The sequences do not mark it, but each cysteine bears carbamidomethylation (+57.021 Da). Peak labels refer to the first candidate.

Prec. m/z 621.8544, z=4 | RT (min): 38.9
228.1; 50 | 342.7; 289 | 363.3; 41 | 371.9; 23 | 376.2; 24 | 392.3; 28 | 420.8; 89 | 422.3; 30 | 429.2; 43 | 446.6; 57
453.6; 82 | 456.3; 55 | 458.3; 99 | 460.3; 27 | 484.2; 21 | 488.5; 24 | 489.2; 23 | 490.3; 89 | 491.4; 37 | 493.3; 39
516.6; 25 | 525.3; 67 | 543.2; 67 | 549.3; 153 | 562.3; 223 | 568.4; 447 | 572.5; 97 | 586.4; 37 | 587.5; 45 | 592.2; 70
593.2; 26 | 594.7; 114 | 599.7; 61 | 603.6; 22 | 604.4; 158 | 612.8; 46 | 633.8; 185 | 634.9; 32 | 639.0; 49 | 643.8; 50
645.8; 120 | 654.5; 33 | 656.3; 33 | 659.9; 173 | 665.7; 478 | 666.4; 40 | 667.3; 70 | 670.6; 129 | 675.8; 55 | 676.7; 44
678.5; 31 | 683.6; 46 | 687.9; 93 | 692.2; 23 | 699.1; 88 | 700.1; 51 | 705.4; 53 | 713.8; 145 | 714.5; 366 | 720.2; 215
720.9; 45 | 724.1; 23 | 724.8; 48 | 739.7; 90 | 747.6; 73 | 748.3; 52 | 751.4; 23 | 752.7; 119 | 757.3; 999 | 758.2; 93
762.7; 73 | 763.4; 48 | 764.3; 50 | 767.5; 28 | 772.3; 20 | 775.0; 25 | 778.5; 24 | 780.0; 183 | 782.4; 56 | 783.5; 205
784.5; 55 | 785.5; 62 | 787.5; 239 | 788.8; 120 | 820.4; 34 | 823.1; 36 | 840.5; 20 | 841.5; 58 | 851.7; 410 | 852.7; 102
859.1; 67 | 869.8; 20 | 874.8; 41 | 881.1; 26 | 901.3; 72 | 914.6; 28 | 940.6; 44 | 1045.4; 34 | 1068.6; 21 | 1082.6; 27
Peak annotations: {"670.6": "y12++", "713.8": "y13++", "787.5": "y14++", "549.3": "y15+++", "851.7": "y16++", "568.4": "y16+++", "633.8": "y18+++", "665.7": "y19+++", "720.2": "y20+++", "228.1": "b2", "490.3": "b4", "587.5": "b5", "783.5": "b7", "840.5": "b8", "420.8": "b8++", "699.1": "b14-H2O++", "491.4": "b4 isotope", "784.5": "b7 isotope"}
Putative IDs: {"VQVYPPVGAM[Oxidation]SAPTQLQLSLLKK": "99%"}
PTMs: oxidation on M10
Formula: C113H190N28O32S
Bond coverage: 9 of 22
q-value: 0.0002

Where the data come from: Species sampled: Rattus norvegicus. The sample: strain: Brown Norway; material: retina. For digestion, trypsin was used. The measurements were made on LTQ Orbitrap Velos. Expect fragment mass errors of up to 0.5 m/z.